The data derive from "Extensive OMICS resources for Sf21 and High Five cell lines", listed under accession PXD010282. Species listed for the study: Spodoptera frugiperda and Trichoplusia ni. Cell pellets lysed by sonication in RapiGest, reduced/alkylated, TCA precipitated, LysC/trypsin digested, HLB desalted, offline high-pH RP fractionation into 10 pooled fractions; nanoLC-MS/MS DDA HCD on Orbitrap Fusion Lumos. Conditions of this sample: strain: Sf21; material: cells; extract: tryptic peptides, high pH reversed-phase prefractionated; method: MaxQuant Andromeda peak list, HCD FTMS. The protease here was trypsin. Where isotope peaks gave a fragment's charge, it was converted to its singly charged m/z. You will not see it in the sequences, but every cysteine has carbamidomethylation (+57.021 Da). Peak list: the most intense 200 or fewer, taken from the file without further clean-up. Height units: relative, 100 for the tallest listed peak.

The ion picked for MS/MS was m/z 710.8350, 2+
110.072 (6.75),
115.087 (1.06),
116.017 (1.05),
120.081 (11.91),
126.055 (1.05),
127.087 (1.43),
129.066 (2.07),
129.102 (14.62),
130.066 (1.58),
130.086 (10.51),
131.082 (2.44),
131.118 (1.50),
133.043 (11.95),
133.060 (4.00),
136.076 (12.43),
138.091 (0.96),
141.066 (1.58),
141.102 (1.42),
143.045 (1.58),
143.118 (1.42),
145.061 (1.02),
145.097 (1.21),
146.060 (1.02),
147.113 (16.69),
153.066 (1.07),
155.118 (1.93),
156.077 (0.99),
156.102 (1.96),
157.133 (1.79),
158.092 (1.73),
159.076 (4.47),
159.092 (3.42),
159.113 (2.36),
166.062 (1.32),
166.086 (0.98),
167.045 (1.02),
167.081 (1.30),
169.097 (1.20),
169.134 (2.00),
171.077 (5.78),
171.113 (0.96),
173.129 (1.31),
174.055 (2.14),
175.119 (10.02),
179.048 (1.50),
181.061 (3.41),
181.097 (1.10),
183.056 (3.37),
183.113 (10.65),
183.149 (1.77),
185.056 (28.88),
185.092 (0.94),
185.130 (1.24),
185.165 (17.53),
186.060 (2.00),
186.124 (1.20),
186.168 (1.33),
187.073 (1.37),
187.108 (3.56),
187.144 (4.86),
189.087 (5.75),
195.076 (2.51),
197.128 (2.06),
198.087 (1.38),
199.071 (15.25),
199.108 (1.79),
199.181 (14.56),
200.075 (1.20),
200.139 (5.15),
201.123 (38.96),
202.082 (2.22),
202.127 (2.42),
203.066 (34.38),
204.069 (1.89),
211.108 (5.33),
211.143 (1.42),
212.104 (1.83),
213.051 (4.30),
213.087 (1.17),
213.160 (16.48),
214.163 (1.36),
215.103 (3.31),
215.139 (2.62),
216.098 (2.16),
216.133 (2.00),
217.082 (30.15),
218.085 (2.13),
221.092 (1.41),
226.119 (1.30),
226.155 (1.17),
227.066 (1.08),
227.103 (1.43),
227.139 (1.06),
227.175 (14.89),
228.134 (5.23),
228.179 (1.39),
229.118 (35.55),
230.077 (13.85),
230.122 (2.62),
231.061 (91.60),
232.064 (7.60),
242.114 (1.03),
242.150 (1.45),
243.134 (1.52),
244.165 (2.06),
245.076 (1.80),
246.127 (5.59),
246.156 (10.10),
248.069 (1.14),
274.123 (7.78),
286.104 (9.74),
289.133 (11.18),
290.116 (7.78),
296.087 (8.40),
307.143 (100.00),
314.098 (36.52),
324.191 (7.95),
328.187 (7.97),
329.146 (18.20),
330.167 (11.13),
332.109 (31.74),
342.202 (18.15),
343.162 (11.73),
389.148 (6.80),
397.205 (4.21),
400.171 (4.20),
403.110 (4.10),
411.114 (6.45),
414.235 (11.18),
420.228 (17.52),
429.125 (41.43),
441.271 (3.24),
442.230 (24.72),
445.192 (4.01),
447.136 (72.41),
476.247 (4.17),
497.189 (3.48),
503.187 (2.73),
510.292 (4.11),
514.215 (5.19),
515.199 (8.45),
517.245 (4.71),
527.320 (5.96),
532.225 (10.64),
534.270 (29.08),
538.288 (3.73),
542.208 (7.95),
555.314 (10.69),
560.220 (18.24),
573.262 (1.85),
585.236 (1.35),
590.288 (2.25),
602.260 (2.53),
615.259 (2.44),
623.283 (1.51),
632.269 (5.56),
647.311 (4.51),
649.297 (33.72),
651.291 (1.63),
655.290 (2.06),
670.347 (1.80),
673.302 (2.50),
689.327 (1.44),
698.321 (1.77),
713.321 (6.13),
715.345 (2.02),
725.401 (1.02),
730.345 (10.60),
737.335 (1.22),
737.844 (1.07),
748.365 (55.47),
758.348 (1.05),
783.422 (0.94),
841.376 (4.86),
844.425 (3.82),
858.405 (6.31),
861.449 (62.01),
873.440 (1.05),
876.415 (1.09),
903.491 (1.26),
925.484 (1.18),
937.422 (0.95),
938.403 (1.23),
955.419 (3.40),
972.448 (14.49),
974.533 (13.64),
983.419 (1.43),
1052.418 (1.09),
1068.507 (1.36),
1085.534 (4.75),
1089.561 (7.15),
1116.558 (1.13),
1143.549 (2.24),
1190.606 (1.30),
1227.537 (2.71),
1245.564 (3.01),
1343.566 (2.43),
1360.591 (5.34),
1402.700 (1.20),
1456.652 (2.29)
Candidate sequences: {"DDTDIIVDNICK": "99%"}
Mods: only the fixed ones
Molecular formula: C58H97N15O24S
Monoisotopic mass: 1419.6552 Da
Precursor error: +0.2 ppm
Share of listed intensity explained: 72%
Bond coverage: 10 of 11
Residues whose order the peaks leave open: none
Labelled peaks: 129.102 -> y1-18, 130.086 -> y1-17, 133.043 -> imm C(cam), 147.113 -> y1, 185.165 -> int IV-28, 186.168 -> int IV-28 13C, 187.108 -> int VD-28, 189.087 -> int DT-28, 199.071 -> int DT-18, 199.181 -> int II-28, 200.075 -> int DT-18 13C, 200.139 -> int NI-28, 201.123 -> int DI-28, 202.082 -> int DN-28, 202.127 -> int DI-28 13C, 203.066 -> a2, 204.069 -> a2 13C, 213.051 -> b2-18, 213.160 -> int IV, 214.163 -> int IV 13C, 215.103 -> int VD, 217.082 -> int DT, 218.085 -> int DT 13C, 227.175 -> int II, 228.134 -> int NI, 228.179 -> int II 13C, 229.118 -> int DI, 230.077 -> int DN, 230.122 -> int DI 13C, 231.061 -> b2, 232.064 -> b2 13C, 246.127 -> int IC-28, 274.123 -> int IC, 289.133 -> y2-18, 290.116 -> y2-17, 307.143 -> y2, 314.098 -> b3-18, 328.187 -> int IVD, 329.146 -> int VDN, 330.167 -> int TDI, 332.109 -> b3, 342.202 -> int DII, 343.162 -> int DNI, 420.228 -> y3, 429.125 -> b4-18, 441.271 -> int DIIV, 442.230 -> int IVDN, 445.192 -> int DTDI, 447.136 -> b4, 517.245 -> y4-17, 532.225 -> a5, 534.270 -> y4, 542.208 -> b5-18, 560.220 -> b5, 632.269 -> y5-17, 649.297 -> y5, 655.290 -> b6-18, 673.302 -> b6, 748.365 -> y6, 844.425 -> y7-17, 861.449 -> y7, 974.533 -> y8, 1089.561 -> y9, 1190.606 -> y10